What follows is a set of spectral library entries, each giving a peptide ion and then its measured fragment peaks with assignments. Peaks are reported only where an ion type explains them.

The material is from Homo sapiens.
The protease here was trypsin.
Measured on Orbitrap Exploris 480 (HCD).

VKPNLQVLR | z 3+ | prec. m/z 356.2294
175.119|91% [y(1)]
271.176|21% [y(2)-NH3]
288.202|57% [y(2)]
387.271|100% [y(3)]
420.258|17% [y(7)++]
422.240|18% [b(4)-NH3]
475.791|23% [y(8)-NH3++]
484.306|15% [y(8)++]
498.304|70% [y(4)-NH3]
515.330|53% [y(4)]
628.416|14% [y(5)]
725.431|10% [y(6)-NH3]
742.459|19% [y(6)]
822.483|7% [y(7)-NH3]
839.508|19% [y(7)]
Posterior probability: 0.99

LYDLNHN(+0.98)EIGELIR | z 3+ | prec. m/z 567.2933
136.076|100% [Imm-Y]
175.119|27% [y(1)]
201.123|11% [internal DL-CO]
229.118|9% [internal DL]
249.160|62% [a(2)]
252.109|9% [internal NH]
279.098|9% [internal YD]
343.161|7% [internal DLN]
392.183|5% [b(3)]
401.288|9% [y(3)]
541.286|32% [y(9)++]
587.351|49% [y(5)]
598.308|14% [y(10)++]
646.335|8% [y(11)-NH3++]
654.854|13% [y(11)++]
700.438|17% [y(6)]
712.363|35% [y(12)++]
793.894|28% [y(13)++]
829.481|38% [y(7)]
944.505|64% [y(8)]
1081.569|16% [y(9)]
Posterior probability: 0.99